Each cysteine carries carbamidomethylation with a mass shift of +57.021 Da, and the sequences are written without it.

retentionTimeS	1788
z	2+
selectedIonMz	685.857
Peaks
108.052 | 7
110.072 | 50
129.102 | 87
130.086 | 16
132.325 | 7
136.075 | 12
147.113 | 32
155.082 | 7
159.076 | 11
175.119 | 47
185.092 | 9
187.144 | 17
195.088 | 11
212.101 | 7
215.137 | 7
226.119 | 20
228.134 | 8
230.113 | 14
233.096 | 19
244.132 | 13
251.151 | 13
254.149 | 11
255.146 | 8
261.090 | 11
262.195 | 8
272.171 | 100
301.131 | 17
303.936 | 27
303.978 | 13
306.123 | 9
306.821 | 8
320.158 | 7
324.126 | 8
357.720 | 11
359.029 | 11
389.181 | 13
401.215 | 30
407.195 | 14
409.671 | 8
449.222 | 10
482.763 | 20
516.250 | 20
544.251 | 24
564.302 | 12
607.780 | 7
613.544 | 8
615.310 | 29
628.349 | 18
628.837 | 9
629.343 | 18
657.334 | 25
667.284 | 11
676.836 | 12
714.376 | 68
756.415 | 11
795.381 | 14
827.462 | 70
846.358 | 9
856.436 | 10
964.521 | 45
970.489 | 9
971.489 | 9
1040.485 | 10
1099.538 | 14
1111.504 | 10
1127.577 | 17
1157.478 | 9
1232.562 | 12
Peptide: DKYHLVVDEPR
ID confidence: 99%
Mods: none | Formula: C61H95N17O19 | Bonds covered: 10 of 10 | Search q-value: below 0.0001 | Source protein: Nebulin (Neb, A0A571BF58) | Stretches of unproven order: none
Assigned peaks: y2 at 272.171, y7 at 827.462, y6 at 714.376, H immonium at 110.072, y1 at 175.119, y8 at 964.521, y3 at 401.215, y5 at 615.310, b5 at 657.334, b4 at 544.251, y8²⁺ at 482.763, y4 at 516.250, b2-H2O at 226.119, y10²⁺ at 628.349, a5 at 629.343, y9 at 1127.577, internal-YH at 301.131, b9 at 1099.538, b3 at 407.195, b3-H2O at 389.181, b2 at 244.132, internal-HL at 251.151, y9²⁺ at 564.302, Y immonium at 136.075, b6 at 756.415, b8 M+1 at 971.489, b8 at 970.489, y2-NH3 at 255.146

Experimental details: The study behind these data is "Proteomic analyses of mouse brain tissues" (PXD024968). The sample analysed here came from Mus musculus. The proteins underwent trypsin digestion. The measurements used Q Exactive HF as the mass spectrometer and HCD for fragmentation.